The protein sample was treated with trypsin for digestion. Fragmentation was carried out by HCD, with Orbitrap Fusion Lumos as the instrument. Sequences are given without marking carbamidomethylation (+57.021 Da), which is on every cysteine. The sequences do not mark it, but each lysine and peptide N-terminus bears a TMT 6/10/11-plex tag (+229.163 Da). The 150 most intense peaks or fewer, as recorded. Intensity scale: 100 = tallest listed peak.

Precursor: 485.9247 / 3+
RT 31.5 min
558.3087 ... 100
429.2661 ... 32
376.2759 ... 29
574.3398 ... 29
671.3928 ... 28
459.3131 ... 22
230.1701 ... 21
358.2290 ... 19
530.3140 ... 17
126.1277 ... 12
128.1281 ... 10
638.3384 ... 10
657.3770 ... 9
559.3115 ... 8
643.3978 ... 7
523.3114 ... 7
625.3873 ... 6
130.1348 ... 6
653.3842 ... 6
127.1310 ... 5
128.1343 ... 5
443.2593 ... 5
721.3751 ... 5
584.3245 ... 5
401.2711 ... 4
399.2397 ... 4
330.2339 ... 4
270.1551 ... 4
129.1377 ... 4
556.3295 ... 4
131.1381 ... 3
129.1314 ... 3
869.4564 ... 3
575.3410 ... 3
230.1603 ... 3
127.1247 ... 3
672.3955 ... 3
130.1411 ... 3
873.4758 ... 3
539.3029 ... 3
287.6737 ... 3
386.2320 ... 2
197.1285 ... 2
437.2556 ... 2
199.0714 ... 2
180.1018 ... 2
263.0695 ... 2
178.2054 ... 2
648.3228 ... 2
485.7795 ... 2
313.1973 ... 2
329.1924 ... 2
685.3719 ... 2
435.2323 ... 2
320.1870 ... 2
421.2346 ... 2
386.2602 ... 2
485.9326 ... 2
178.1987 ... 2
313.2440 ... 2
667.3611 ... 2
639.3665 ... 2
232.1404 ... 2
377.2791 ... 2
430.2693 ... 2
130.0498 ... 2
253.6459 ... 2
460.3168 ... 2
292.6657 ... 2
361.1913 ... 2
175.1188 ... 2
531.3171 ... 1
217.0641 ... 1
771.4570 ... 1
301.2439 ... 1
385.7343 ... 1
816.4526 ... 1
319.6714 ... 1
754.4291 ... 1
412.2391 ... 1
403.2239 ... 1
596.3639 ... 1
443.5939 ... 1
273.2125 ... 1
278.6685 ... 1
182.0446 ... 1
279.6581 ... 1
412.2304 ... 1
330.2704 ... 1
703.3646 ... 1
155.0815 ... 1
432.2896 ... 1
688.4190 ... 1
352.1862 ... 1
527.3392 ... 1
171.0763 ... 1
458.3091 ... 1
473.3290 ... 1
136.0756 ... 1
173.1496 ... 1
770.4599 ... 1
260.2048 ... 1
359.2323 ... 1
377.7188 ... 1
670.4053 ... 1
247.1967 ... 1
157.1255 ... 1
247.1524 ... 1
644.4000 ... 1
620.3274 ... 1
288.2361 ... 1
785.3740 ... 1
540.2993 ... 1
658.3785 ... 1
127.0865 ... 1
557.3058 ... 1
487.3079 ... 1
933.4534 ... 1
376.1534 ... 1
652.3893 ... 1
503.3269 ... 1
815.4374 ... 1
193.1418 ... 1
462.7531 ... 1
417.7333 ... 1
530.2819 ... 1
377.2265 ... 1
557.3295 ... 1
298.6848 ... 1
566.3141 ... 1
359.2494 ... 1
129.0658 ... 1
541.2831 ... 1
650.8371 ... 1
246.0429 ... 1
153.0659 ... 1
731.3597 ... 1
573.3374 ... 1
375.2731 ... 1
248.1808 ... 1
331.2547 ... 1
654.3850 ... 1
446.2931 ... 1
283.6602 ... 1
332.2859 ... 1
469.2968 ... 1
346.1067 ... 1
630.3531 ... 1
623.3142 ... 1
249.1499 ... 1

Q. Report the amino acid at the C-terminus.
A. Lysine, symbol K.

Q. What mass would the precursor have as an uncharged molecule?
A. Result 1454.752 Da; calc: (m/z − 1.00728) × 3.

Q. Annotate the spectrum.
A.
- 126.1277: reporter ion
- 127.1247: reporter ion
- 127.1310: reporter ion
- 128.1281: reporter ion
- 128.1343: reporter ion
- 129.1314: reporter ion
- 129.1377: reporter ion
- 130.1348: reporter ion
- 130.1411: reporter ion
- 131.1381: reporter ion
- 230.1701: whole tag
- 253.6459: y2-NH3^2
- 263.0695: internal M[Oxidation]D
- 287.6737: y3-CH4SO^2
- 319.6714: y3^2
- 330.2339: a1
- 358.2290: b1
- 359.2323: b1 13C
- 359.2494: y1-NH3
- 376.1534: internal IM[Oxidation]D
- 376.2759: y1
- 377.2791: y1 13C
- 401.2711: a2
- 412.2391: b2-NH3
- 429.2661: b2
- 430.2693: b2 13C
- 459.3131: y2-CH4SO
- 460.3168: y2-CH4SO 13C
- 523.3114: y2
- 530.3140: a3
- 531.3171: a3 13C
- 540.2993: b3-H2O
- 541.2831: b3-NH3
- 558.3087: b3
- 559.3115: b3 13C
- 574.3398: y3-CH4SO
- 575.3410: y3-CH4SO 13C
- 620.3274: y3-H2O
- 638.3384: y3
- 643.3978: a4
- 644.4000: a4 13C
- 653.3842: b4-H2O
- 654.3850: b4-H2O 13C
- 671.3928: b4
- 672.3955: b4 13C
- 721.3751: y4-CH4SO
- 754.4291: b5-CH4SO
- 785.3740: y4
- 869.4564: b6-CH4SO
- 933.4534: b6

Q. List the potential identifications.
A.
1. QAEIM[Oxidation]DM[Oxidation]K [0.99]

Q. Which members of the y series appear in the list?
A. y1, y2, y3 and y4.